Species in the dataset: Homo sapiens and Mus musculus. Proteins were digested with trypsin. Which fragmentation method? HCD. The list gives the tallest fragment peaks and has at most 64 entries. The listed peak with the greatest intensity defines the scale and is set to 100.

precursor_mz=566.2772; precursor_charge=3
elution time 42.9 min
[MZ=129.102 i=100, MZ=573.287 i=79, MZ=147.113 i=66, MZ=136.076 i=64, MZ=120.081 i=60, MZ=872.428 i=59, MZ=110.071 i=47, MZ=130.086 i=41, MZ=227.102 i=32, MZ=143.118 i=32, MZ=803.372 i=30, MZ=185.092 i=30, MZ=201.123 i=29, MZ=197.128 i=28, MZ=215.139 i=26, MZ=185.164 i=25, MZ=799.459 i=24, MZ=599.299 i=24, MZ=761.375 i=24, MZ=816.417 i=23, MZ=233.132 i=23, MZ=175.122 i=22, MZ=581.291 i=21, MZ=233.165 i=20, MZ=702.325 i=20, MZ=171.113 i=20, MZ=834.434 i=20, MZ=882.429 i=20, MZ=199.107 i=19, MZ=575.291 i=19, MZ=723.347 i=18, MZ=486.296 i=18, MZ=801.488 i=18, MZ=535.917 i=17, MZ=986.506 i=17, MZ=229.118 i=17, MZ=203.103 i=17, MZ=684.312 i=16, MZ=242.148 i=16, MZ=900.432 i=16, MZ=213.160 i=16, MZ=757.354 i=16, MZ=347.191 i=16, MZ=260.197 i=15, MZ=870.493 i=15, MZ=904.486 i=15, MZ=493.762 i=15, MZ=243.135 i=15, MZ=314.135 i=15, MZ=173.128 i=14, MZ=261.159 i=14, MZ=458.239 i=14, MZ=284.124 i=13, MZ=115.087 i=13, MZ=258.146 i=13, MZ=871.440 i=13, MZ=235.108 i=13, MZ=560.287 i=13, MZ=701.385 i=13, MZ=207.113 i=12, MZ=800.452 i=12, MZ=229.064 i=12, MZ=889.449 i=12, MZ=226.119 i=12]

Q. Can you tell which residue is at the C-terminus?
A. Lysine, written K.

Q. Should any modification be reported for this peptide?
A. No, nothing to report.

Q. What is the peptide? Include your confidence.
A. QLEVEPEGLEPEAEK
Confidence: very likely

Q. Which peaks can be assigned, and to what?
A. y1 147.113 | y3 347.191 | y5 573.287 | y6 702.325 | y8 872.428 | b2 242.148 | b5 599.299 | b8 882.429 | y1-H2O 129.102 | y1-NH3 130.086 | y2-H2O 258.146 | y6-H2O 684.312 | b5-H2O 581.291 | PEG internal 284.124

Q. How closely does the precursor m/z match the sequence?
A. theoretical_mz=566.2807; error=-6.2 ppm.